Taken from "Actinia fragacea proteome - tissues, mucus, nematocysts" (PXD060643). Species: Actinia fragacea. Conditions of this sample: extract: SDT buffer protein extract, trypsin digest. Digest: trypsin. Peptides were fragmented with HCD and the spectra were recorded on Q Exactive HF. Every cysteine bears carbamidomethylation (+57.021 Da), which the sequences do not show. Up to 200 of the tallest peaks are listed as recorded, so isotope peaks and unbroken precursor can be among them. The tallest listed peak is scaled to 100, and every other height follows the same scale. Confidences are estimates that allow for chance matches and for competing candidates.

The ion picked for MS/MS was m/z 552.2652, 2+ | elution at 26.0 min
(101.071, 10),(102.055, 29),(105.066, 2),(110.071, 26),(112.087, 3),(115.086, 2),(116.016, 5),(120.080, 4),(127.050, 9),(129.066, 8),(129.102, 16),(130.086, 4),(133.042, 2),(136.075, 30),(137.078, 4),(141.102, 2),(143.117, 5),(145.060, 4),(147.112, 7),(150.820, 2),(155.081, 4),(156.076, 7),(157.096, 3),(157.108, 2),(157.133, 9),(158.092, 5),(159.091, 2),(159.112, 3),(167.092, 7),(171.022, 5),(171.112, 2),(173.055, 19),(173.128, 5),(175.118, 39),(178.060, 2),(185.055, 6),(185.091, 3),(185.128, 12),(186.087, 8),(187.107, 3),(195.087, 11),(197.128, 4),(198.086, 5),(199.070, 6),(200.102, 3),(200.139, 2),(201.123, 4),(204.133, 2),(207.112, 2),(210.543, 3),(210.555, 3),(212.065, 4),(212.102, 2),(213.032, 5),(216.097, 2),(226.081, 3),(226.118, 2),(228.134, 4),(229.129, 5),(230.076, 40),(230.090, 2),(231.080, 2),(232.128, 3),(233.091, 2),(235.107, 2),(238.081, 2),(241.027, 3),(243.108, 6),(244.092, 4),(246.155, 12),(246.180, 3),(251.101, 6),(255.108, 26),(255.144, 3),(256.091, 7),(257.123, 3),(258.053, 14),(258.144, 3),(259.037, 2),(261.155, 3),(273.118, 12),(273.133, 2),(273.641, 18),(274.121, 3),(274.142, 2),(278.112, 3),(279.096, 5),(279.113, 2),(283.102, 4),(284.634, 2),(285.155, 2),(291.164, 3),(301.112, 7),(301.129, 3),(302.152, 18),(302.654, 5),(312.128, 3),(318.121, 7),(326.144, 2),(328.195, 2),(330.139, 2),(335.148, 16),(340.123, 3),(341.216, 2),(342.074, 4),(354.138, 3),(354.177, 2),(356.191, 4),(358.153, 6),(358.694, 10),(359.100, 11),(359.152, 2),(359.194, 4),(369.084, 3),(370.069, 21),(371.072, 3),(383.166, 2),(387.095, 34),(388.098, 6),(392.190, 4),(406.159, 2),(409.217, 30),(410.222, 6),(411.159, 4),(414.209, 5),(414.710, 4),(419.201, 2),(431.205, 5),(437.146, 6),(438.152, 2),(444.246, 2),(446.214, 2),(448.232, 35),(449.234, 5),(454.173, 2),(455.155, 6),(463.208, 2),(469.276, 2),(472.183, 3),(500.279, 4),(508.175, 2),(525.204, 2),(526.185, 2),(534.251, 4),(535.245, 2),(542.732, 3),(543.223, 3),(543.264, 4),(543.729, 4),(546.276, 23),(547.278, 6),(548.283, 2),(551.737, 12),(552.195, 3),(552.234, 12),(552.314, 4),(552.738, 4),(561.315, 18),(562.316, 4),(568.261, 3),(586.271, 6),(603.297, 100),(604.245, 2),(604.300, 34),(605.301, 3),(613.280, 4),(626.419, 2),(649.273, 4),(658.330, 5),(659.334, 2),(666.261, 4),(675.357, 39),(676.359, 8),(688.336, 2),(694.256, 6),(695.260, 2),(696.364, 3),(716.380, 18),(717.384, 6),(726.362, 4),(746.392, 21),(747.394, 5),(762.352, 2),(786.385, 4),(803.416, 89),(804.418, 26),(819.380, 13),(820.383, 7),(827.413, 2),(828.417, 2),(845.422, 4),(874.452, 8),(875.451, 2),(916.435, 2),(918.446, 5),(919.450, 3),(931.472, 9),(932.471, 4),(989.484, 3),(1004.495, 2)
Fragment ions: 112.09 is imm. R-NH3, 133.04 is imm. C(cam), 145.06 is a2, 157.11 is y1-H2O, 158.09 is y1-NH3, 173.06 is b2, 175.12 is y1, 186.09 is internal GAG, 200.10 is internal AGA, 212.07 is b3-H2O, 230.08 is b3, 231.08 is b3 13C, 243.11 is internal GAN, 244.09 is internal DGA, 257.12 is internal GAGA, 273.12 is a4, 274.12 is a4 13C, 283.10 is b4-H2O, 301.11 is b4, 318.12 is y2-NH3, 335.15 is y2, 340.12 is b5-H2O, 341.22 is internal NIL, 356.19 is internal GANI, 411.16 is b6-H2O, 431.21 is y3-NH3, 448.23 is y3, 449.23 is y3 13C, 525.20 is b7-H2O, 526.19 is b7-NH3, 543.26 is precursor-H2O++, 561.32 is y4, 562.32 is y4 13C, 658.33 is y5-NH3, 659.33 is y5-NH3 13C, 675.36 is y5, 676.36 is y5 13C, 746.39 is y6, 747.39 is y6 13C, 786.39 is y7-NH3, 803.42 is y7, 804.42 is y7 13C, 874.45 is y8, 875.45 is y8 13C, 931.47 is y9, 932.47 is y9 13C
Sequence: GDGAGANILCR (almost certain, 99%)
Formula: C43H74N16O16S
Calculated mass: 1102.5189 Da
Intensity explained: 33%
Bond coverage: 9 of 10
Protein match: Uncharacterized protein ZK1073.1-like (LOC116302426, A0A6P8IKT5)
Residues: 119-129
Observed mass: 1102.516 Da
Specificity: one end was not made by the enzyme
Residues the ladder does not order: G1-D2